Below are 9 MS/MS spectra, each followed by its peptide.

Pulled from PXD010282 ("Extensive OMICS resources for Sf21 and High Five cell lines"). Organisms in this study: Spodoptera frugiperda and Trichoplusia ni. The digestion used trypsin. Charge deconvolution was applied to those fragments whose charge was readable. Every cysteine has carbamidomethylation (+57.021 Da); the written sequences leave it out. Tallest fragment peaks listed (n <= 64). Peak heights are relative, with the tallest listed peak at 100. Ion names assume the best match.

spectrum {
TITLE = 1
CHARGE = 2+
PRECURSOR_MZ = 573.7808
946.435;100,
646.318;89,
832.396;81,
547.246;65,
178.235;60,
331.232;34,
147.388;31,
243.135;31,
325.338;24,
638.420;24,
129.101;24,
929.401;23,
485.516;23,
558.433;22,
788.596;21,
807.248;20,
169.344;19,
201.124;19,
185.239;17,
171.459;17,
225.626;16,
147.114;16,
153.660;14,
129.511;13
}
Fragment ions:
b2	201.124
y4	547.246
y5	646.318
y6	832.396
y7-NH3	929.401
y7	946.435
Suggested sequence: VTNWVEENR, 0.99

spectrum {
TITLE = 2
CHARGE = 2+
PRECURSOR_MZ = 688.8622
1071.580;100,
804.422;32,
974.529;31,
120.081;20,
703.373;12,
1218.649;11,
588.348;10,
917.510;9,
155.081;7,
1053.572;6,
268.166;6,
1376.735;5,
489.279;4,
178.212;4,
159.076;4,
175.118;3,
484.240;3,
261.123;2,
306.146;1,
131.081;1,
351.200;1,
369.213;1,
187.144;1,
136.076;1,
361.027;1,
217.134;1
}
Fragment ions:
immonium F	120.081
a2	131.081
internal-PG	155.081
b2	159.076
y1	175.118
internal-PGL	268.166
b3	306.146
internal-PGLT	369.213
internal-PGLTD	484.240
y4	489.279
y5	588.348
y6	703.373
y7	804.422
y8	917.510
y9	974.529
y10-H2O	1053.572
y10	1071.580
y11	1218.649
Suggested sequence: SAFPGLTDVSNIR, 0.99

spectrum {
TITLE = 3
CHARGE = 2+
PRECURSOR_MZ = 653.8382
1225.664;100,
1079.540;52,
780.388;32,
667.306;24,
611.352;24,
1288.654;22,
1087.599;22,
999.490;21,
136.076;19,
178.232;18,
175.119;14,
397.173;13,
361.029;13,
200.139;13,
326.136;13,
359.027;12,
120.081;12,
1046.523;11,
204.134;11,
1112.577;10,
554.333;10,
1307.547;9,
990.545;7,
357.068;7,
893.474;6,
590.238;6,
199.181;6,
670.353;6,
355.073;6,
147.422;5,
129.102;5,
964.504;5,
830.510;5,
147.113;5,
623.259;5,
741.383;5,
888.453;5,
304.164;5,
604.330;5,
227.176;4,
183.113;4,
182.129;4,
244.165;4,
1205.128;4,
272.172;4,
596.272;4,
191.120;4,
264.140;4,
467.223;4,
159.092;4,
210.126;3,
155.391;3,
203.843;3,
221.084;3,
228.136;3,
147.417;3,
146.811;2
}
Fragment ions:
immonium Y	136.076
y1	175.119
a2	200.139
b2-H2O	210.126
b2	228.136
y2	304.164
b3-NH3	326.136
b4-NH3	397.173
y3	467.223
y4	596.272
y5	667.306
y6	780.388
y7	893.474
y8	964.504
y9	1079.540
Suggested sequence: QVDALLAEYER, 0.99

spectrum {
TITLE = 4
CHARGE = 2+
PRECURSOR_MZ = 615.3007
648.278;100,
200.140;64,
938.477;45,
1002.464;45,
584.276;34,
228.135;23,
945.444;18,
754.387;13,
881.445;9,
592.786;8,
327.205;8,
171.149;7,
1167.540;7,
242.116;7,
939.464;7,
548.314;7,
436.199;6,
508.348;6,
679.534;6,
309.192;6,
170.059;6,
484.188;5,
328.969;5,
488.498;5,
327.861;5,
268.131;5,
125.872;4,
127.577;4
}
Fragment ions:
a2	200.140
b2	228.135
internal-GPS	242.116
b3-NH3	268.131
y3	436.199
y5-CH4SO	584.276
y5	648.278
y8-CH4SO	881.445
y8	945.444
y9	1002.464
Suggested sequence: NIGPSIPDNM[Oxidation]R, 0.90

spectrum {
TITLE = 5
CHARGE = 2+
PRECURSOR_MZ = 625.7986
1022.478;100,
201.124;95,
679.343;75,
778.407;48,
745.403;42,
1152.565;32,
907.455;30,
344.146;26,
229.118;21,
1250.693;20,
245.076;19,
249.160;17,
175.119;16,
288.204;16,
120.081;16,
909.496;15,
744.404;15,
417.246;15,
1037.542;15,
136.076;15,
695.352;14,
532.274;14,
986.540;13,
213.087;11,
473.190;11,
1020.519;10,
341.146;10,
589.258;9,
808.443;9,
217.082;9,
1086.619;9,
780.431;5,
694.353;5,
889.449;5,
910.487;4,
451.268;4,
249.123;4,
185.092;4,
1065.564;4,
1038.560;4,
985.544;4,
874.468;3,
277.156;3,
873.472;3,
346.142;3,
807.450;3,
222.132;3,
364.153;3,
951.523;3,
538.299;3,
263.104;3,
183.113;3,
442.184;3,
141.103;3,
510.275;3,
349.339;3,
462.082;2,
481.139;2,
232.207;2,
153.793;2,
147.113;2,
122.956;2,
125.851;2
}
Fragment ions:
immonium F	120.081
y1	175.119
a2	201.124
internal-DE-CO	217.082
b2	229.118
internal-DE	245.076
internal-FD	263.104
y2	288.204
b3	344.146
y3	417.246
b4	473.190
y4	532.274
y5	679.343
y6	778.407
y7-H2O	889.449
y7	907.455
y8	1022.478
Suggested sequence: DIDEVFDEIR, 0.99

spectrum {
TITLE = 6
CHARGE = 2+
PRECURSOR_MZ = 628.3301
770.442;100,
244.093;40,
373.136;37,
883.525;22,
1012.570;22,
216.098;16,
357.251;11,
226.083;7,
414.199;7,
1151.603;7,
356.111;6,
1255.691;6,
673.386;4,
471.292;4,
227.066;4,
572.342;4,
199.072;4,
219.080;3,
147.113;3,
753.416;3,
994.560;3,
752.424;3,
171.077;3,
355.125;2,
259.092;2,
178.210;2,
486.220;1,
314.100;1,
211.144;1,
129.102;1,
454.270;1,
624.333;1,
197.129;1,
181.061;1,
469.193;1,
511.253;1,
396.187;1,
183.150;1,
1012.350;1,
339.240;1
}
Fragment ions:
y1-H2O	129.102
y1	147.113
internal-LP-CO	183.150
internal-LP	211.144
a2	216.098
b2-H2O	226.083
b2-NH3	227.066
b2	244.093
internal-EE	259.092
y3-H2O	339.240
b3-H2O	355.125
b3-NH3	356.111
y3	357.251
b3	373.136
internal-PTTN	414.199
y4-NH3	454.270
b4-NH3	469.193
y4	471.292
b4	486.220
internal-PTTNP	511.253
y5	572.342
internal-PTTNPL	624.333
y6	673.386
y7-H2O	752.424
y7-NH3	753.416
y7	770.442
y8	883.525
y9-H2O	994.560
y9	1012.570
Suggested sequence: NEELPTTNPLK, 0.99

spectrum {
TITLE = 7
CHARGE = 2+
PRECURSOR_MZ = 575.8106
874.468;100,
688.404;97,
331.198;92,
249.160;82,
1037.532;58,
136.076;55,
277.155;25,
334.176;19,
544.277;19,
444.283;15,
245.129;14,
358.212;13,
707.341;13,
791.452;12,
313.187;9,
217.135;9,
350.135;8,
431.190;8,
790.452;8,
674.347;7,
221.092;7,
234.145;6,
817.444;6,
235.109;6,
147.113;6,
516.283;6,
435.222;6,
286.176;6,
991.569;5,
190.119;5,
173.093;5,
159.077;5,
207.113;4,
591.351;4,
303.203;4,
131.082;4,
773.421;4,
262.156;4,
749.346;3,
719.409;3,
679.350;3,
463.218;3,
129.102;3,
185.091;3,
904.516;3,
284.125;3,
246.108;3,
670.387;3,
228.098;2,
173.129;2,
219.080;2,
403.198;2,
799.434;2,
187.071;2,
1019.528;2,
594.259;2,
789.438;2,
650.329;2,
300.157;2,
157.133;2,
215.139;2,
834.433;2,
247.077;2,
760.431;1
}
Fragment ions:
y1-H2O	129.102
immonium Y	136.076
y1	147.113
internal-GE-CO	159.077
internal-PS	185.091
internal-GE	187.071
internal-PF-CO	217.135
internal-YG	221.092
y2	234.145
internal-PF	245.129
a2	249.160
b2	277.155
internal-GEP	284.125
y3-H2O	313.187
y3	331.198
b3	334.176
internal-YGE	350.135
internal-PFL	358.212
internal-GEPF	431.190
a4	435.222
y4	444.283
b4	463.218
y5	591.351
y6-H2O	670.387
a6	679.350
y6	688.404
b6	707.341
y7-H2O	799.434
y7	817.444
y8	874.468
y9-H2O	1019.528
y9	1037.532
Suggested sequence: IYGEPFLPSK, 0.99

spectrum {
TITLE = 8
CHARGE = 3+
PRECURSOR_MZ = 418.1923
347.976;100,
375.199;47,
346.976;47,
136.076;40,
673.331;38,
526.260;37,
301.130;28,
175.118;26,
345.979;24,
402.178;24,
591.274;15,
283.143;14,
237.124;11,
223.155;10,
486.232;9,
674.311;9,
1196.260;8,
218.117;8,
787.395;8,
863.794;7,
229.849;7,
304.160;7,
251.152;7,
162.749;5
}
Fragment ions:
immonium Y	136.076
y1	175.118
a2	237.124
y2	304.160
y3	375.199
b3	402.178
y4-H2O	486.232
y5	591.274
y6-CH4SO	674.311
y7-CH4SO	787.395
Suggested sequence: TYHIM[Oxidation]SEAER, 0.99

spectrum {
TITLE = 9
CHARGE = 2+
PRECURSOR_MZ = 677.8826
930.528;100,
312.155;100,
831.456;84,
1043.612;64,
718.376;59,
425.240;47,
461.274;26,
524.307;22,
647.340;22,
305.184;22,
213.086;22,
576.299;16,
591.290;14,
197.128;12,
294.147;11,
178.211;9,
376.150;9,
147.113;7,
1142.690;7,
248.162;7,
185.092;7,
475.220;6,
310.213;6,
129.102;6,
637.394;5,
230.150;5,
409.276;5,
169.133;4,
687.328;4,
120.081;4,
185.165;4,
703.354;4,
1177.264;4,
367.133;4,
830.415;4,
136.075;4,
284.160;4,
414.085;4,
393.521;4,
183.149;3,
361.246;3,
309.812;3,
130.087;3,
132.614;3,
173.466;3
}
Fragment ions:
y1-H2O	129.102
y1-NH3	130.087
y1	147.113
internal-PV-CO	169.133
a2	185.092
internal-PV	197.128
b2	213.086
y2-H2O	230.150
y2	248.162
a3	284.160
b3-H2O	294.147
y3	305.184
internal-PVL	310.213
b3	312.155
b4	425.240
y5	461.274
b5	524.307
y6	576.299
b6	637.394
y7	647.340
y8	718.376
y9	831.456
y10	930.528
y11	1043.612
y12	1142.690
Suggested sequence: DPVLVLAADGVGTK, 0.99